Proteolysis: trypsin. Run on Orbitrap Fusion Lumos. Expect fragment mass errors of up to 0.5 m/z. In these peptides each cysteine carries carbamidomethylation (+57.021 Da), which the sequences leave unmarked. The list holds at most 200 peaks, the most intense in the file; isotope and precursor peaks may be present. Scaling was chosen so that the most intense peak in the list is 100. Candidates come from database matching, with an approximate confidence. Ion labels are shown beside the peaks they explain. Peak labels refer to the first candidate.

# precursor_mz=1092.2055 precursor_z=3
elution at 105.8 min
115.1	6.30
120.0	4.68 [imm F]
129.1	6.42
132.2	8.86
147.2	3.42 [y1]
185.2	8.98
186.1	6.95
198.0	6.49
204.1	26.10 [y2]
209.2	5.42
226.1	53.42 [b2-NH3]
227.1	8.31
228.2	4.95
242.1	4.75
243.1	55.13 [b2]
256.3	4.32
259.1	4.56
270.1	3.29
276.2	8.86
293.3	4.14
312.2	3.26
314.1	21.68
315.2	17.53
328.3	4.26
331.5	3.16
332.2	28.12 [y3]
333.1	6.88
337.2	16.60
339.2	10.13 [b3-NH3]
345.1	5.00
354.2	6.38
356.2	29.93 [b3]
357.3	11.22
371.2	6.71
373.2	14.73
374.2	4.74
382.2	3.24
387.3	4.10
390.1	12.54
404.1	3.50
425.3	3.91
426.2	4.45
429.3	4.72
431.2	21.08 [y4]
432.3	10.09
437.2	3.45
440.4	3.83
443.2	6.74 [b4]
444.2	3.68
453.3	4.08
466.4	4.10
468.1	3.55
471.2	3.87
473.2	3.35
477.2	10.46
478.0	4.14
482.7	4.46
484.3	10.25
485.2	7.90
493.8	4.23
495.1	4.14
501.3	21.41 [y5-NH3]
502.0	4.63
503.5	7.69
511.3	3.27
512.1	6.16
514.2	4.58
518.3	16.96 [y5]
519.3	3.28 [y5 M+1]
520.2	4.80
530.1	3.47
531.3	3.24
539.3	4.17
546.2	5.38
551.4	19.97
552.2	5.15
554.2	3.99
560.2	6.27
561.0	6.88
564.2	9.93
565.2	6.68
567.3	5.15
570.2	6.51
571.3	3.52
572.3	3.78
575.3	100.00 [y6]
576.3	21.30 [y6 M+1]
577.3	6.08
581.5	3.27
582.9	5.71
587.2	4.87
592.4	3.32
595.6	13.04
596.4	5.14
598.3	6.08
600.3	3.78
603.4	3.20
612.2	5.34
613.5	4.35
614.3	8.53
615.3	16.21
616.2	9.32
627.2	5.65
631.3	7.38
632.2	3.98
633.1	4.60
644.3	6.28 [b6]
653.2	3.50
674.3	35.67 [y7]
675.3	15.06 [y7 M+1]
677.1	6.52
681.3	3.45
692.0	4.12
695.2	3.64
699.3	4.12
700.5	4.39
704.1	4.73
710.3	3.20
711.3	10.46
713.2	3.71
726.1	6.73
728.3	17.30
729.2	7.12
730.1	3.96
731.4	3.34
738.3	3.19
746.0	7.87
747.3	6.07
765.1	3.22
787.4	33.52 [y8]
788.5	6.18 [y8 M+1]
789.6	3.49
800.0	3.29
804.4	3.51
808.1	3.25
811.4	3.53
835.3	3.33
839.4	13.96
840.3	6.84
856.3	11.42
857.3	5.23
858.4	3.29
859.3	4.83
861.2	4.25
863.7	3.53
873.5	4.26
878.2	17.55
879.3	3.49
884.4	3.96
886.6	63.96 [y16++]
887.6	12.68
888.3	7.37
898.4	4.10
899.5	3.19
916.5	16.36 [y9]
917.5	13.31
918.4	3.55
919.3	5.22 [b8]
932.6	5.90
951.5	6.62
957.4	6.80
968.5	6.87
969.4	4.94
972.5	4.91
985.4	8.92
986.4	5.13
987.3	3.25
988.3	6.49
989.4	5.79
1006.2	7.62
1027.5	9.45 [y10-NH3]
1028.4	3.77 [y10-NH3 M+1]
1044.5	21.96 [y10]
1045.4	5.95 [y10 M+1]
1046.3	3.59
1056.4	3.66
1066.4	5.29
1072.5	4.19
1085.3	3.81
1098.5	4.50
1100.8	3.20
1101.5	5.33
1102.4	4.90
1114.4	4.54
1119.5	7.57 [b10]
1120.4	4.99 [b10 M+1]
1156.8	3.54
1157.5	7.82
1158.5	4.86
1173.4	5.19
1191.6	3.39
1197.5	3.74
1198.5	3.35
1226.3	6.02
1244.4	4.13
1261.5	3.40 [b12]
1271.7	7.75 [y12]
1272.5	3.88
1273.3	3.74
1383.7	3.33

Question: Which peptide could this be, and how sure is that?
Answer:
1) NQLSSNCDSIAALEPQFQNLQELVGSVQGK - very strong

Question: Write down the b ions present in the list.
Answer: b2, b3, b4, b6, b8, b10 and b12.